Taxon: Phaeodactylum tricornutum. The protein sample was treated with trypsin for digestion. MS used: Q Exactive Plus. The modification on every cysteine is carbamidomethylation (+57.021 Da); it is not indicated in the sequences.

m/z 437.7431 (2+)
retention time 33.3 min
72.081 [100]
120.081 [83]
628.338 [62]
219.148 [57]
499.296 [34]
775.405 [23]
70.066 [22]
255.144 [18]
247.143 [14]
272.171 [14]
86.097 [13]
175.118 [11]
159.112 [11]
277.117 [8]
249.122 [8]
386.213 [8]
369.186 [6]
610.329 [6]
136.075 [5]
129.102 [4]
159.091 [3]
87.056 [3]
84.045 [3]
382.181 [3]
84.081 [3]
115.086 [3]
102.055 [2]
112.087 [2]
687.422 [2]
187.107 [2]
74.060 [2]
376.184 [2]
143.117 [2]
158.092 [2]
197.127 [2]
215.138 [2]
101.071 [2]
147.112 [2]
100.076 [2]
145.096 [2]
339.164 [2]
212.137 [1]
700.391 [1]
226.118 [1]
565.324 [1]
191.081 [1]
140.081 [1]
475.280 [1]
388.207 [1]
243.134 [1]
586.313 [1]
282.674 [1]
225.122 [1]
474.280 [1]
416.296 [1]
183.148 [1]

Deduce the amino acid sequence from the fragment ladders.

Precursor (2+) at m/z 437.7431: neutral mass 873.472 Da.

y ions, from the C-terminus, starting at water plus a proton (19.018):
y1 175.118: +156.100 = R
y2 272.171: +97.053 = P
y3 386.213: +114.042 = N
y4 499.296: +113.083 = L/I
y5 628.338: +129.042 = E
y6 775.405: +147.067 = F
From the final y ion to the whole peptide (MH+): 99.07 = V

b series, read from the N-terminus, starting from a proton (1.007):
b2 247.143: +246.136 = tentatively F + V, order unknown
b3 376.184: +129.041 = E

VFELNPR is the matched peptide, and its calculated mass is 873.471 Da. These steps cannot tell L from I.

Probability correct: 99%
Matched peaks:
70.066	imm. P
72.081	imm. V
84.045	imm. E-H2O
86.097	imm. L/I
87.056	imm. N
102.055	imm. E
112.087	imm. R-NH3
120.081	imm. F
158.092	y1-NH3
175.118	y1
215.138	internal-EL-CO
219.148	a2
225.122	internal-EL-H2O
243.134	internal-EL
247.143	b2
249.122	internal-FE-CO
255.144	y2-NH3
272.171	y2
277.117	internal-FE
369.186	y3-NH3
376.184	b3
386.213	y3
388.207	y6²⁺
499.296	y4
610.329	y5-H2O
628.338	y5
775.405	y6